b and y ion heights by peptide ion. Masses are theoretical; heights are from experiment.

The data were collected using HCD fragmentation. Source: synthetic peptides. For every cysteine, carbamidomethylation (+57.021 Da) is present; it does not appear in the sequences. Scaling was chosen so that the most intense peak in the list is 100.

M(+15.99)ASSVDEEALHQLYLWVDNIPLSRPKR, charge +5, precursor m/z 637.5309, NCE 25
picco 175.119 int. 5 "y1"
picco 215.138 int. 3 "y5+++"
picco 219.080 int. 5 "b2"
picco 399.235 int. 2 "y10+++"
picco 427.272 int. 30 "y7++"
picco 432.258 int. 9 "y11+++"
picco 483.814 int. 4 "y8++"
picco 492.212 int. 1 "b5"
picco 494.284 int. 15 "y12+++"
picco 531.979 int. 3 "y13+++"
picco 540.835 int. 21 "y9++"
picco 598.349 int. 100 "y10++"
picco 647.883 int. 76 "y11++"
picco 657.785 int. 10 "b12++"
picco 714.327 int. 20 "b13++"
picco 740.923 int. 36 "y12++"
picco 773.774 int. 2 "y19+++"
picco 795.859 int. 22 "b14++"
picco 852.401 int. 12 "b15++"
picco 878.996 int. 3 "y14++"
picco 945.441 int. 3 "b16++"

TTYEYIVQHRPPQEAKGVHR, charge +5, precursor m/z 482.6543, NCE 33
picco 175.119 int. 61 "y1"
picco 203.103 int. 41 "b2"
picco 312.178 int. 15 "y2"
picco 468.268 int. 52 "y4"
picco 471.260 int. 65 "y12+++"
picco 511.281 int. 15 "y9++"
picco 513.947 int. 22 "y13+++"
picco 546.969 int. 100 "y14+++"
picco 559.807 int. 51 "y10++"
picco 584.664 int. 53 "y15+++"
picco 596.363 int. 16 "y5"
picco 605.300 int. 9 "b15+++"
picco 637.857 int. 40 "y11++"
picco 639.018 int. 83 "y16+++"
picco 667.400 int. 12 "y6"
picco 682.033 int. 42 "y17+++"
picco 706.387 int. 95 "y12++"
picco 770.416 int. 86 "y13++"
picco 819.950 int. 93 "y14++"
picco 876.492 int. 17 "y15++"

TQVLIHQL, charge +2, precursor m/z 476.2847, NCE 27
picco 132.102 int. 2 "y1"
picco 230.114 int. 100 "b2"
picco 260.160 int. 8 "y2"
picco 312.197 int. 3 "y5++"
picco 329.182 int. 19 "b3"
picco 346.708 int. 1 "b6++"
picco 361.732 int. 1 "y6++"
picco 397.219 int. 49 "y3"
picco 410.737 int. 2 "b7++"
picco 425.761 int. 2 "y7++"
picco 442.266 int. 4 "b4"
picco 510.303 int. 19 "y4"
picco 555.350 int. 1 "b5"
picco 623.388 int. 31 "y5"
picco 692.409 int. 2 "b6"
picco 722.456 int. 64 "y6"
picco 820.468 int. 1 "b7"
picco 850.515 int. 1 "y7"

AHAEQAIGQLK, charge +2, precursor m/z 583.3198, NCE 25
picco 147.113 int. 6 "y1"
picco 209.103 int. 90 "b2"
picco 260.197 int. 8 "y2"
picco 280.140 int. 27 "b3"
picco 388.255 int. 2 "y3"
picco 409.183 int. 9 "b4"
picco 445.277 int. 18 "y4"
picco 453.725 int. 2 "b9++"
picco 510.267 int. 2 "b10++"
picco 537.242 int. 8 "b5"
picco 547.801 int. 47 "y10++"
picco 558.361 int. 6 "y5"
picco 608.279 int. 10 "b6"
picco 629.398 int. 9 "y6"
picco 721.363 int. 12 "b7"
picco 757.457 int. 13 "y7"
picco 778.384 int. 4 "b8"
picco 886.499 int. 27 "y8"
picco 906.443 int. 12 "b9"
picco 957.536 int. 100 "y9"
picco 1019.527 int. 8 "b10"

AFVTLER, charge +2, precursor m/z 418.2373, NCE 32
picco 175.119 int. 34 "y1"
picco 219.113 int. 42 "b2"
picco 259.650 int. 1 "y4++"
picco 304.162 int. 7 "y2"
picco 309.184 int. 1 "y5++"
picco 318.181 int. 3 "b3"
picco 417.246 int. 20 "y3"
picco 419.229 int. 1 "b4"
picco 518.293 int. 89 "y4"
picco 617.362 int. 100 "y5"
picco 764.430 int. 5 "y6"

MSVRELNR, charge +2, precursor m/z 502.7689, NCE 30
picco 175.119 int. 100 "y1"
picco 219.080 int. 37 "b2"
picco 289.162 int. 11 "y2"
picco 302.150 int. 2 "b5++"
picco 318.148 int. 3 "b3"
picco 344.198 int. 6 "y5++"
picco 393.733 int. 17 "y6++"
picco 402.246 int. 36 "y3"
picco 415.713 int. 2 "b7++"
picco 437.249 int. 10 "y7++"
picco 474.249 int. 23 "b4"
picco 531.289 int. 50 "y4"
picco 603.292 int. 26 "b5"
picco 716.376 int. 24 "b6"
picco 830.419 int. 77 "b7"

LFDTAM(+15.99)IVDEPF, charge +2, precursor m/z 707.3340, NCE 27
picco 166.086 int. 8 "y1"
picco 261.160 int. 1 "b2"
picco 263.139 int. 100 "y2"
picco 376.187 int. 1 "b3"
picco 392.182 int. 2 "y3"
picco 507.209 int. 2 "y4"
picco 606.277 int. 2 "y5"
picco 695.307 int. 8 "b6"
picco 719.361 int. 1 "y6"
picco 808.391 int. 6 "b7"
picco 907.459 int. 5 "b8"
picco 1022.486 int. 5 "b9"
picco 1151.529 int. 5 "b10"

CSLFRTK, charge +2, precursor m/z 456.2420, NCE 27
picco 147.113 int. 10 "y1"
picco 248.070 int. 50 "b2"
picco 248.160 int. 9 "y2"
picco 276.169 int. 3 "y4++"
picco 332.665 int. 2 "b5++"
picco 332.711 int. 8 "y5++"
picco 361.154 int. 18 "b3"
picco 376.227 int. 13 "y6++"
picco 383.189 int. 8 "b6++"
picco 404.262 int. 23 "y3"
picco 508.222 int. 1 "b4"
picco 551.330 int. 83 "y4"
picco 664.414 int. 100 "y5"
picco 751.446 int. 51 "y6"
picco 765.371 int. 8 "b6"

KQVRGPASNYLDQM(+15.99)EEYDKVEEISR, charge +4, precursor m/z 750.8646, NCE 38
picco 175.119 int. 52 "y1"
picco 257.161 int. 6 "b2"
picco 262.151 int. 27 "y2"
picco 356.229 int. 4 "b3"
picco 369.224 int. 7 "b7++"
picco 375.235 int. 37 "y3"
picco 412.741 int. 9 "b8++"
picco 430.745 int. 13 "y7++"
picco 469.762 int. 38 "b9++"
picco 488.259 int. 8 "y8++"
picco 504.278 int. 47 "y4"
picco 512.330 int. 10 "b4"
picco 551.294 int. 27 "b10++"
picco 569.352 int. 5 "b5"
picco 569.791 int. 7 "y9++"
picco 607.836 int. 11 "b11++"
picco 633.320 int. 100 "y5"
picco 634.312 int. 33 "y10++"
picco 665.349 int. 19 "b12++"
picco 698.833 int. 8 "y11++"
picco 729.378 int. 7 "b13++"
picco 732.389 int. 86 "y6"
picco 737.442 int. 10 "b7"
picco 772.351 int. 8 "y12++"
picco 824.474 int. 11 "b8"
picco 860.484 int. 51 "y7"
picco 893.894 int. 10 "y14++"
picco 938.517 int. 40 "b9"
picco 975.511 int. 49 "y8"
picco 1101.580 int. 10 "b10"
picco 1138.574 int. 37 "y9"
picco 1267.616 int. 18 "y10"
picco 1329.691 int. 6 "b12"
picco 1396.659 int. 7 "y11"

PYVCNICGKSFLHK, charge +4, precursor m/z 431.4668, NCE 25
picco 147.113 int. 17 "y1"
picco 199.132 int. 1 "y3++"
picco 261.123 int. 19 "b2"
picco 272.829 int. 1 "y7+++"
picco 284.172 int. 8 "y2"
picco 316.182 int. 2 "y5++"
picco 326.173 int. 3 "y8+++"
picco 360.192 int. 19 "b3"
picco 363.867 int. 4 "y9+++"
picco 397.256 int. 5 "y3"
picco 401.882 int. 4 "y10+++"
picco 408.740 int. 25 "y7++"
picco 455.225 int. 1 "y11+++"
picco 488.755 int. 100 "y8++"
picco 520.222 int. 17 "b4"
picco 544.324 int. 2 "y4"
picco 545.297 int. 16 "y9++"
picco 602.319 int. 34 "y10++"
picco 631.356 int. 12 "y5"
picco 634.265 int. 21 "b5"
picco 682.334 int. 4 "y11++"
picco 731.868 int. 1 "y12++"
picco 747.349 int. 4 "b6"
picco 759.451 int. 1 "y6"
picco 816.473 int. 3 "y7"
picco 976.503 int. 1 "y8"

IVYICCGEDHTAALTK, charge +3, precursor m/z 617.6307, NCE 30
picco 147.113 int. 13 "y1"
picco 213.160 int. 48 "b2"
picco 248.160 int. 29 "y2"
picco 361.245 int. 9 "y3"
picco 376.223 int. 13 "b3"
picco 432.282 int. 8 "y4"
picco 503.319 int. 7 "y5"
picco 521.762 int. 4 "y10++"
picco 601.777 int. 16 "y11++"
picco 604.366 int. 9 "y6"
picco 681.792 int. 100 "y12++"
picco 738.334 int. 35 "y13++"
picco 741.425 int. 15 "y7"
picco 819.866 int. 52 "y14++"
picco 856.452 int. 10 "y8"
picco 869.400 int. 10 "y15++"
picco 985.495 int. 3 "y9"
picco 1042.516 int. 20 "y10"
picco 1202.547 int. 19 "y11"
picco 1362.578 int. 19 "y12"